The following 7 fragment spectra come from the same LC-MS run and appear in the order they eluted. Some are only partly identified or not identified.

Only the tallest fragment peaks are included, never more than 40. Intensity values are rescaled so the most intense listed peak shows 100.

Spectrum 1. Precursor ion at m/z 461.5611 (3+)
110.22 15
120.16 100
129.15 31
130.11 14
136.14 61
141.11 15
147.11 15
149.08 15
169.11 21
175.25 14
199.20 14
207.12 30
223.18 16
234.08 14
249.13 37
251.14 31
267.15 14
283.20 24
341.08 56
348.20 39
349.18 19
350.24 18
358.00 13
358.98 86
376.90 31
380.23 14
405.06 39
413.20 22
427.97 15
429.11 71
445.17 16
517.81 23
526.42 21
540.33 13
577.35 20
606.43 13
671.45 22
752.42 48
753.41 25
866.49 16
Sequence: FSNPANPEIHEK - 99%
Modifications: none; Mass error: -0.8 ppm; Backbone bonds with an ion: 6 of 11; Peptide ends: one end was not made by the enzyme
Labelled peaks: {"y1+": 147.11, "y3+": 413.20, "y4+": 526.42, "y6+": 752.42, "y6++": 376.90, "y7+": 866.49, "y9++": 517.81, "b3++": 175.25, "b8++": 429.11, "y1-H2O+": 129.15, "a2+ or y3++": 207.12, "imm. H": 110.22, "imm. F": 120.16, "y6+ isotope": 753.41}

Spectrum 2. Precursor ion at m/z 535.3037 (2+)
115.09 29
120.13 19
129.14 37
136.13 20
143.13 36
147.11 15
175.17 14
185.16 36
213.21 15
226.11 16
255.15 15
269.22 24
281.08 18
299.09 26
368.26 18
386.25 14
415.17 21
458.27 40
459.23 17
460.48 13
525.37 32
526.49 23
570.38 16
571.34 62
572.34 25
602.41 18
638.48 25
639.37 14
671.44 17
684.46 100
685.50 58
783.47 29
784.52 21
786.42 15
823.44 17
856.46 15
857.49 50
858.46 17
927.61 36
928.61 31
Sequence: AAGSVLIS(fo)APR - 85%
Modifications: formylation on S8; Mass error: +0.1 ppm; Backbone bonds with an ion: 6 of 10
Labelled peaks: {"y1+": 175.17, "y4+": 458.27, "y5+": 571.34, "y6+": 684.46, "y7+": 783.47, "y9+": 927.61, "b2+": 143.13, "b5+": 386.25, "y2-NH3+": 255.15, "b4-H2O+": 269.22, "b5-H2O+": 368.26, "a2+": 115.09, "y5+ isotope": 572.34, "y6+ isotope": 685.50}

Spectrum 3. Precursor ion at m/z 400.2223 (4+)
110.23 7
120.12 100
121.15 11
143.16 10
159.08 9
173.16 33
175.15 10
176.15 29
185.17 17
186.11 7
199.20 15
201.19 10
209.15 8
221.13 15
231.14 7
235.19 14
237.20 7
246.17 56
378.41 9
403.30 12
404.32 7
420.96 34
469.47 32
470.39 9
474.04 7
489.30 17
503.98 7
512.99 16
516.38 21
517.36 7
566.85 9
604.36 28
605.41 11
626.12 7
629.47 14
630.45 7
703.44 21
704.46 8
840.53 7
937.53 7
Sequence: FTVLISPHVN(deam)KDAR - 98%
Modifications: deamidation on N10; Mass error: -1.4 ppm; Backbone bonds with an ion: 9 of 13
Labelled peaks: {"y1+": 175.15, "y2+": 246.17, "y4+": 489.30, "y5+": 604.36, "y6+": 703.44, "y7+": 840.53, "y7++": 420.96, "y8+": 937.53, "y8++": 469.47, "y9++": 512.99, "y11++": 626.12, "y9-H2O++": 503.98, "a2+": 221.13, "imm. H": 110.23, "imm. F": 120.12, "y5+ isotope": 605.41, "y6+ isotope": 704.46}

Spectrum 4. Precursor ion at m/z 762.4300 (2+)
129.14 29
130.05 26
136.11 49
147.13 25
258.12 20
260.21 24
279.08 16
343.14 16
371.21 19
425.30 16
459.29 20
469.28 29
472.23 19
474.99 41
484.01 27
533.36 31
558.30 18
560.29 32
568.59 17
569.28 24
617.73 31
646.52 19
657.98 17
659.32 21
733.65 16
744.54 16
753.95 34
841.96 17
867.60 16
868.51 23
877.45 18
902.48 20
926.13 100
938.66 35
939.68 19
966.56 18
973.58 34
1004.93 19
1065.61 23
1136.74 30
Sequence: (fo)-RQPAVAESVVAQIK - 25%; alternatively RQPAVAES(fo)VVAQIK - 20%
The site of the modification is ambiguous.
Labelled peaks (first sequence): {"y1+": 147.13, "y2+": 260.21, "y4+": 459.29, "y5+": 558.30, "y7+": 744.54, "b9+": 966.56, "b9++": 484.01, "b10+": 1065.61, "b10++": 533.36, "b11+": 1136.74, "y1-H2O+": 129.14, "y3-NH3+": 371.21}

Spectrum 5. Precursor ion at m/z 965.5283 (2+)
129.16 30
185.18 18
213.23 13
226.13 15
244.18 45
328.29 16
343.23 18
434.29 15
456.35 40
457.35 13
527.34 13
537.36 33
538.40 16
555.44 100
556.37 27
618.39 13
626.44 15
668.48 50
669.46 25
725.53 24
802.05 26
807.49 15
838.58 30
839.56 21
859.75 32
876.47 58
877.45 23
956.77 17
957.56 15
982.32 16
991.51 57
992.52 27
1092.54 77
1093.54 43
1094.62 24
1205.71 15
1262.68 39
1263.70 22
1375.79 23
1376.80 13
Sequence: LVDKVIGITN(deam)EEAISTAR - 95%
Modifications: deamidation on N10; Mass error: +0.1 ppm; Backbone bonds with an ion: 11 of 17
Labelled peaks: {"y4+": 434.29, "y6+": 618.39, "y8+": 876.47, "y9+": 991.51, "y10+": 1092.54, "y11+": 1205.71, "y12+": 1262.68, "y13+": 1375.79, "y15++": 802.05, "y16++": 859.75, "b2+": 213.23, "b3+": 328.29, "b4+": 456.35, "b5+": 555.44, "b6+": 668.48, "b7+": 725.53, "b8+": 838.58, "b5-H2O+": 537.36, "a2+": 185.18, "a5+": 527.34, "precursor-H2O++": 956.77, "b4+ isotope": 457.35, "b5+ isotope": 556.37, "b6+ isotope": 669.46, "y8+ isotope": 877.45, "y9+ isotope": 992.52, "y10+ isotope": 1093.54, "y12+ isotope": 1263.70, "y13+ isotope": 1376.80}

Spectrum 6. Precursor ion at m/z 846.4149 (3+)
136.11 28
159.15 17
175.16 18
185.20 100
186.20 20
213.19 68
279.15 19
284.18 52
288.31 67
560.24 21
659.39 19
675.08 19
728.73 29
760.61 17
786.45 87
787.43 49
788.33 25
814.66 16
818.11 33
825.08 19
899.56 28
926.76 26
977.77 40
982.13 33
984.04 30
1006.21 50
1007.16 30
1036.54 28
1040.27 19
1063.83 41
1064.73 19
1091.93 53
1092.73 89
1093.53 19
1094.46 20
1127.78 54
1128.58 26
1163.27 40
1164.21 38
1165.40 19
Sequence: VIAAGN[+0.9840]GCTDDLQLEHLPANTDIR - 65%; alternatively VIAAGNGCTDDLQ[+0.9840]LEHLPANTDIR - 5%
The site of the modification is ambiguous.
Labelled peaks (first sequence): {"y1+": 175.16, "y2+": 288.31, "y7+": 786.45, "y8+": 899.56, "y9+": 1036.54, "y13++": 760.61, "y14++": 818.11, "y17++": 977.77, "y18++": 1006.21, "y19++": 1063.83, "y20++": 1091.93, "y20+++": 728.73, "y21++": 1127.78, "y22++": 1163.27, "b2+": 213.19, "b3+": 284.18, "a2+": 185.20, "a8+": 659.39, "y7+ isotope": 787.43}

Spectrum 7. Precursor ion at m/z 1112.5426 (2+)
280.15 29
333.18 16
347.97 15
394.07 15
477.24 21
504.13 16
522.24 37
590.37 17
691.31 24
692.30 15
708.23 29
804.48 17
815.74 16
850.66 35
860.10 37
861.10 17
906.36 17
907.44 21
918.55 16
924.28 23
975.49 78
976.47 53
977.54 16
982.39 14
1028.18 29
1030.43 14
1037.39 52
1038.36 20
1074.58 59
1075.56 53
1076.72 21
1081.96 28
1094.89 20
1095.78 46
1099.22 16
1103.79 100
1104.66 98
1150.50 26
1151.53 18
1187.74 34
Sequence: (fo)-HNNQGESELIVGNLTLNMGR - 85%
Modifications: formylation on the N-terminus; Mass error: +0.2 ppm; Backbone bonds with an ion: 13 of 19
Labelled peaks: {"y4+": 477.24, "y5+": 590.37, "y6+": 691.31, "y7+": 804.48, "y8+": 918.55, "y9+": 975.49, "y10+": 1074.58, "y11+": 1187.74, "b2+": 280.15, "b3+": 394.07, "b4+": 522.24, "b6+": 708.23, "b8+": 924.28, "b9+": 1037.39, "b10+": 1150.50, "b4-H2O+": 504.13, "b8-H2O+": 906.36, "precursor-H2O++": 1103.79, "y9+ isotope": 976.47, "b9+ isotope": 1038.36, "b10+ isotope": 1151.53}

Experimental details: The digesting enzyme was trypsin. These are HCD spectra acquired on Orbitrap Fusion. Fragments were measured at unit resolution, so match them within 0.5 m/z.